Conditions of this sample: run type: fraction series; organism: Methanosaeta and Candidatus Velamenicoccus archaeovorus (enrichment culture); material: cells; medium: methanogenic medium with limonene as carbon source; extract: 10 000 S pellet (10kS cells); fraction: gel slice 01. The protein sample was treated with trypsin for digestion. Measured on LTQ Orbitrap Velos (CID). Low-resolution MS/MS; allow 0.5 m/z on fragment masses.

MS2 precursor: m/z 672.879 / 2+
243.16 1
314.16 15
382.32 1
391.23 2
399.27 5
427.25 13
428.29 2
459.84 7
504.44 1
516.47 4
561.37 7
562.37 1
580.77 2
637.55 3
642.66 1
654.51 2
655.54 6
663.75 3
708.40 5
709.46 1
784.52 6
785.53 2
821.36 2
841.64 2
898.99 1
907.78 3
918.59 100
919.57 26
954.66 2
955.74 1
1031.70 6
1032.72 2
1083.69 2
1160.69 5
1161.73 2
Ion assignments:
391.23  y3
561.37  y5
708.40  y6
918.59  y8
459.84  y8++
1031.70  y9
516.47  y9++
1160.69  y10
314.16  b3
427.25  b4
784.52  b7
954.66  b9
1083.69  b10
399.27  a4
428.29  b4 isotope
562.37  y5 isotope
709.46  y6 isotope
785.53  b7 isotope
919.57  y8 isotope
955.74  b9 isotope
1032.72  y9 isotope
1161.73  y10 isotope
Candidates, best first:
#1 ALEIPLFGLESR | high, 99%
Elemental formula: C62H101N15O18
Calculated mass: 1343.7449 Da
Matched intensity: 89%
Observed mass: 1343.743 Da
Order not shown by the fragments: A1-L2, P5-L6, G8-L9, S11-R12